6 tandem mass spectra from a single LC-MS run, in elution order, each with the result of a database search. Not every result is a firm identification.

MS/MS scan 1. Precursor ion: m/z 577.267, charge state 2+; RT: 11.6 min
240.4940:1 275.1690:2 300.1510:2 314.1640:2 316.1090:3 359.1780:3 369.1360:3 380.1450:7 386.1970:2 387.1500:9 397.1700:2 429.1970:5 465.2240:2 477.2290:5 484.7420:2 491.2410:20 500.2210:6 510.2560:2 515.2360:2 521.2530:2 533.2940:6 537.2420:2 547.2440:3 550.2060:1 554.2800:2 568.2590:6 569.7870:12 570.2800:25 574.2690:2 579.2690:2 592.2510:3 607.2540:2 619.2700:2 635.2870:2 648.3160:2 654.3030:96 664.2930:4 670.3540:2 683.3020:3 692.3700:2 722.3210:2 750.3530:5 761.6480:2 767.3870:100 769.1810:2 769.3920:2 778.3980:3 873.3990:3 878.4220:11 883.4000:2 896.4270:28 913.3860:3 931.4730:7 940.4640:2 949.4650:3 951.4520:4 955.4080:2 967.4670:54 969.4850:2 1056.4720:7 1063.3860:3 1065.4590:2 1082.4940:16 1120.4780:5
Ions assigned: 275.1690 [y2], 316.1090 [internal-DAE], 369.1360 [b4-H2O], 380.1450 [internal-YSE], 386.1970 [y3-H2O], 387.1500 [b4], 429.1970 [internal-DAEL], 477.2290 [internal-AELY], 491.2410 [y4], 568.2590 [parent-H2O++], 654.3030 [y5], 750.3530 [y6-NH3], 767.3870 [y6], 878.4220 [y7-H2O], 896.4270 [y7], 949.4650 [y8-H2O], 967.4670 [y8], 1065.4590 [y9-NH3], 1082.4940 [y9]
Hits:
1) ADAELYSEQK: 99%

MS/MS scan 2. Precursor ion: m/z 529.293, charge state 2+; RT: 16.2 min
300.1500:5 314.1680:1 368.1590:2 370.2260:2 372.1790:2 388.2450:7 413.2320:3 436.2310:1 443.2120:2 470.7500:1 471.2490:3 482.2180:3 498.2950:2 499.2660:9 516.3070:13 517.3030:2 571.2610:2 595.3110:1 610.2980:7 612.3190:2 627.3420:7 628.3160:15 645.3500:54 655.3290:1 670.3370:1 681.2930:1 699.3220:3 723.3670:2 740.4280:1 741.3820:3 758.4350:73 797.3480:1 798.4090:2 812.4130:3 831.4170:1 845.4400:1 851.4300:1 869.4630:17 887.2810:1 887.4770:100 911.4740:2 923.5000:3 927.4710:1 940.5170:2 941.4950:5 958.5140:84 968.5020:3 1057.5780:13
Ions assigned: 300.1500 [b3], 314.1680 [y5-H2O++], 388.2450 [y3], 413.2320 [b4], 443.2120 [internal-AELE], 470.7500 [y8-H2O++], 471.2490 [y8-NH3++], 516.3070 [y4], 627.3420 [y5-H2O], 628.3160 [y5-NH3], 645.3500 [y5], 670.3370 [b6], 740.4280 [y6-H2O], 758.4350 [y6], 869.4630 [y7-H2O], 887.4770 [y7], 911.4740 [b8], 940.5170 [y8-H2O], 941.4950 [y8-NH3], 958.5140 [y8], 1057.5780 [parent]
Hits:
1) VAELEQQLK: 99%

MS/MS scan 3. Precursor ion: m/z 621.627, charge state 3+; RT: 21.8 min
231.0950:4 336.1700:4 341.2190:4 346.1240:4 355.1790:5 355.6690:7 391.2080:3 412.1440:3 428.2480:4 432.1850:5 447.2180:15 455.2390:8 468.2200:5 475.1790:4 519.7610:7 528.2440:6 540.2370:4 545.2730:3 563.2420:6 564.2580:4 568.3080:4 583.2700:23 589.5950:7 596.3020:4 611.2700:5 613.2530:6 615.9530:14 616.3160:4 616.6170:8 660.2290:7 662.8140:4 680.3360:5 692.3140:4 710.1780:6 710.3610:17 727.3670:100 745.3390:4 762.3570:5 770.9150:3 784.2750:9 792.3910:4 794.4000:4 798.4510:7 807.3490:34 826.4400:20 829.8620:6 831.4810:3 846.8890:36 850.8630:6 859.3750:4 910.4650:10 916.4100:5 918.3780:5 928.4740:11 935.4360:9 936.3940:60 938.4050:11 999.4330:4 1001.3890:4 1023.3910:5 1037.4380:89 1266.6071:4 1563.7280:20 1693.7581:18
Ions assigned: 231.0950 [internal-TE], 346.1240 [internal-TED], 355.1790 [b7-H2O++], 428.2480 [b4], 432.1850 [y4-H2O], 455.2390 [b9-H2O++], 519.7610 [b10-H2O++], 545.2730 [y5-H2O], 596.3020 [b6-NH3], 615.9530 [parent-NH3+++], 727.3670 [b7], 807.3490 [y7], 826.4400 [b8], 859.3750 [y16-NH3++], 910.4650 [b9-NH3], 918.3780 [y8-H2O], 936.3940 [y8], 1037.4380 [y9]
Hits:
1) KGLEANNVTEDELDGMK: 90%

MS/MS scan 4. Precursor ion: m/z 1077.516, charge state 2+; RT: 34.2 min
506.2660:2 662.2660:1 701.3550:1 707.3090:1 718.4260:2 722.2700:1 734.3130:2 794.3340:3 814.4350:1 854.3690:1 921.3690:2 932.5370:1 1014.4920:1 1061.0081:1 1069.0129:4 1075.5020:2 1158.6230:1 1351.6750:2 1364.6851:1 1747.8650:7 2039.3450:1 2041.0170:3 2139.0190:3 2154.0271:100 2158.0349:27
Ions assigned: 506.2660 [y4], 662.2660 [b6], 718.4260 [y6], 1069.0129 [parent-NH3++], 1747.8650 [y17], 2154.0271 [parent]
Hits:
1) NYEPTGAADESSTIVLSFPR: 60%

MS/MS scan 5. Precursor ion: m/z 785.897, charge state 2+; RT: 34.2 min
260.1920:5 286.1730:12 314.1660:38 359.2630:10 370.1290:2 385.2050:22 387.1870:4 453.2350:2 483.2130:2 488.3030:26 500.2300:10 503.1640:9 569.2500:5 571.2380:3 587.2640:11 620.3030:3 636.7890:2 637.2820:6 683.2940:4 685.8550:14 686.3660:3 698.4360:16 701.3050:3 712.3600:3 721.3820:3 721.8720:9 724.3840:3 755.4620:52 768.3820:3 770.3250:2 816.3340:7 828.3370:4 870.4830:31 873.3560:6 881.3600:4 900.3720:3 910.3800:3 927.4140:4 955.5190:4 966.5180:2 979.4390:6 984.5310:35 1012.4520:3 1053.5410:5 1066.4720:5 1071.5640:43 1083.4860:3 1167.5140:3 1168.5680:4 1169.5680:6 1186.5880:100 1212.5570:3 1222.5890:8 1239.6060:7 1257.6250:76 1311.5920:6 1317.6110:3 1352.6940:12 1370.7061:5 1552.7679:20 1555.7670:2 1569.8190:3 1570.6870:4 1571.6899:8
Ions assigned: 260.1920 [y2], 286.1730 [a3], 314.1660 [b3], 359.2630 [y3], 385.2050 [b4], 387.1870 [internal-IADS], 488.3030 [y4], 500.2300 [b5], 569.2500 [b6-H2O], 587.2640 [b6], 620.3030 [y12-H2O++], 683.2940 [b7-H2O], 685.8550 [y13++], 698.4360 [y6], 701.3050 [b7], 712.3600 [y14-H2O++], 721.3820 [y14++], 755.4620 [y7], 816.3340 [b8], 870.4830 [y8], 873.3560 [b9], 966.5180 [y9-H2O], 984.5310 [y9], 1053.5410 [y10-H2O], 1066.4720 [b11-NH3], 1071.5640 [y10], 1083.4860 [b11], 1168.5680 [y11-H2O], 1169.5680 [y11-NH3], 1186.5880 [y11], 1239.6060 [y12-H2O], 1257.6250 [y12], 1311.5920 [b13], 1352.6940 [y13-H2O], 1370.7061 [y13]
Hits:
1) [Acetyl]-SAIADSNDGPIEVIK: 99%

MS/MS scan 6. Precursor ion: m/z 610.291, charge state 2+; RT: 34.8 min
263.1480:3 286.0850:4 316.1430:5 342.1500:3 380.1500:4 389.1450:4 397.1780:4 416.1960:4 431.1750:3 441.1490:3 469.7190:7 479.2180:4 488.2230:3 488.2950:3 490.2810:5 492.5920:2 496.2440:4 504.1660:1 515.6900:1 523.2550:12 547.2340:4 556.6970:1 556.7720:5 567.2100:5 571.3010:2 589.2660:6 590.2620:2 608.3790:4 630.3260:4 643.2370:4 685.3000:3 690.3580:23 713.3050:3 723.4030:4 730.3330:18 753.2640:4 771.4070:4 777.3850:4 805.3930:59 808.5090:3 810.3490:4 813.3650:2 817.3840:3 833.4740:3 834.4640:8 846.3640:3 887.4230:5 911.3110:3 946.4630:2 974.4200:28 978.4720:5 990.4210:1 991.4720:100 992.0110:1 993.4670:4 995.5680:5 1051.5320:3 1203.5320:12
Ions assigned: 389.1450 [internal-WDS], 431.1750 [internal-DSDL], 496.2440 [y8++], 690.3580 [y6], 805.3930 [y7], 991.4720 [y8]
Hits:
1) DIWDSDLIDK: 85%

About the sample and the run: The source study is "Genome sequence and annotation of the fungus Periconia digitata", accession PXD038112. Species sampled: Periconia digitata. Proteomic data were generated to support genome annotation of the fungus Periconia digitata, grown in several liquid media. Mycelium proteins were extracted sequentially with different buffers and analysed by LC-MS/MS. The sample: strain: Y3 (CNCM I-4278); material: mycelium. Peptides were generated by digestion with trypsin. Which instrument? timsTOF Pro.